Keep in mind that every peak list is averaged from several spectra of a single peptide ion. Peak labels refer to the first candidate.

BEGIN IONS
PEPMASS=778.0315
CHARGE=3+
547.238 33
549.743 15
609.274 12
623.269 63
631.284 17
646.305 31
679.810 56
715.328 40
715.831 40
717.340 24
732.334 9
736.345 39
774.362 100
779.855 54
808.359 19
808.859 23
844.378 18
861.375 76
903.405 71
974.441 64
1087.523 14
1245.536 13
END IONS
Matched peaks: y4 547.238; y5 +V 646.305; y6 +A 717.340; y7 +G 774.362; y8 +E 903.405; y9 +A 974.441; y10 +L 1087.523; y14 2+ 736.345; b5 631.284; b6 +T 732.334; b7 +E 861.375; b11 1245.536; b11 2+ 623.269; b12 2+ +L 679.810; b13 2+ +A 715.328; b14 2+ +E 779.855; b15 2+ +G 808.359; b10-H2O 2+ 549.743; b13 2+ 13C 715.831; b15 2+ 13C 808.859
Call: HHEVQTEPSAELAEGAVQEDR (prob. 99%)
PTMs: none; Calculated mass: 2331.0727 Da; Backbone bonds with an ion: 10 of 20; Order not shown by the fragments: H1-Q5, P8-E11, Q18-R21

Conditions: Sample source (organism): Zea mays. Fragmentation | CID.